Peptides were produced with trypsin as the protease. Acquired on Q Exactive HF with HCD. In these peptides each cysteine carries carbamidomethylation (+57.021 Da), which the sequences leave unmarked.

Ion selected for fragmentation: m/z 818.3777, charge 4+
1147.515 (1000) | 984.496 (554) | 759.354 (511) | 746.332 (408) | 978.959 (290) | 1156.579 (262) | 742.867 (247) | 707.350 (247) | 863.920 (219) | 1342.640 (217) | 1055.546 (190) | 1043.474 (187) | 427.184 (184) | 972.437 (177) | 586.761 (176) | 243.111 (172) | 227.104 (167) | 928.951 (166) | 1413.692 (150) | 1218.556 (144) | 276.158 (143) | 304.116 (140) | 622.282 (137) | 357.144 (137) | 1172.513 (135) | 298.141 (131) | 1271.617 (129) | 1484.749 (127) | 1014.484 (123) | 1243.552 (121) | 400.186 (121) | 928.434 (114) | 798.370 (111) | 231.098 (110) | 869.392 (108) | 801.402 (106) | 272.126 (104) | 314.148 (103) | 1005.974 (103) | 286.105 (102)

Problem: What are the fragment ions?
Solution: {"y2+ +EK": 276.16, "y6+": 759.35, "y8+ +PK": 984.50, "y9+ +A": 1055.55, "y10+ +T": 1156.58, "y11+ +D": 1271.62, "y12+ +A": 1342.64, "y13+ +A": 1413.69, "y13++": 707.35, "y14+ +A": 1484.75, "y14++": 742.87, "y16++ +NQ": 863.92, "y17++ +E": 928.43, "y18++ +T": 978.96, "y19++ +A": 1014.48, "b3+ +SDT": 304.12, "b7+": 746.33, "b9+ +PE": 972.44, "b10+ +A": 1043.47, "b11+ +E": 1172.51, "b11++": 586.76, "b12+ +A": 1243.55, "b12++": 622.28, "y15-NH3++": 798.37, "y19-NH3++": 1005.97, "b3-H2O+": 286.11, "b4-H2O+": 357.14, "EP internal": 227.10, "TE internal": 231.10, "NQ internal": 243.11, "AEA internal": 272.13, "PEA internal": 298.14, "NQA internal": 314.15, "EPEA internal": 427.18}

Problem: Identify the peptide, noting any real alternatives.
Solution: SDTANKEPEAEAATENQAAADTAPKPEQEEK
Confidence: confident, 99%

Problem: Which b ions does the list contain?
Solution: b3, b7, b9, b10, b11 and b12.

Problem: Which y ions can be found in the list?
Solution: y2, y6, y8, y9, y10, y11, y12, y13, y14, y16, y17, y18 and y19.